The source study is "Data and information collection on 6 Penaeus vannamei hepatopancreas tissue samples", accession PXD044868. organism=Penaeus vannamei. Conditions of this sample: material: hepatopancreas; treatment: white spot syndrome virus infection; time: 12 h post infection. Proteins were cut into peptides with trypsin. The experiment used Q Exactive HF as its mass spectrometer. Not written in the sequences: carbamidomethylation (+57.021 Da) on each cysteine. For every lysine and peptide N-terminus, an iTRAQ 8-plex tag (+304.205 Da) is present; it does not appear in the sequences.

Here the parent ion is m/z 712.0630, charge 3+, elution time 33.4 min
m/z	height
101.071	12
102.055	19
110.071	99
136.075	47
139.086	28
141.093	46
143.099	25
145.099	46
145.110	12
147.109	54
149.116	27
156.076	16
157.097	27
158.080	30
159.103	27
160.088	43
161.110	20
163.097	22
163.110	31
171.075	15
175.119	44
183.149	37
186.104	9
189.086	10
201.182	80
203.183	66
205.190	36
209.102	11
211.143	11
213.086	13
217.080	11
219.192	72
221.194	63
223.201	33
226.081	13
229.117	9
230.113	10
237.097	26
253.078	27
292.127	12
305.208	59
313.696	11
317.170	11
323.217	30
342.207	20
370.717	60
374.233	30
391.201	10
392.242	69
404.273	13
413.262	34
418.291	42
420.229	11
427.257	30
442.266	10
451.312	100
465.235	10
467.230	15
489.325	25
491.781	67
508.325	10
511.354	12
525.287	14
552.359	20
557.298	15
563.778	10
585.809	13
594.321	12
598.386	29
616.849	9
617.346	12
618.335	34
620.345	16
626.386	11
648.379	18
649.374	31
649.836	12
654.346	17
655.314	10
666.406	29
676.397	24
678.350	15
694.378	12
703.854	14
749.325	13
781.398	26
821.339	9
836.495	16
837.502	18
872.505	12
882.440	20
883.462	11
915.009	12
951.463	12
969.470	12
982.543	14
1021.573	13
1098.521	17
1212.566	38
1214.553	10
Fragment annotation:
451.312,y1 +K
552.359,y2 +T
666.406,y3 +N
1021.573,y7
418.291,b1 +I
489.325,b2 +A
626.386,b3 +H
313.696,b3++
342.207,b4++ +G
370.717,b5++ +G
427.257,b6++ +I
982.543,b7 +E
491.781,b7++
557.298,b8++ +M
585.809,b9++ +G
649.836,b10++ +Q
678.350,b11++ +G
649.374,y3-NH3
598.386,a3
101.071,Imm-Q
102.055,Imm-E
110.071,Imm-H
305.208,cleaved tag
Ranked matches:
  IAHGGIEMGQGLNTK (99%)
PTMs: only the fixed ones | Monoisotopic mass: 2133.1826 Da | Precursor error: -7.2 ppm | Bond coverage: 14 of 14 | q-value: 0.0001 | Protein match: Xanthine dehydrogenase (C7M84_013571, A0A3R7NW33) | Taxon: Penaeus vannamei | Precursor neutral mass: 2133.167 Da | Specificity: one end was not made by the enzyme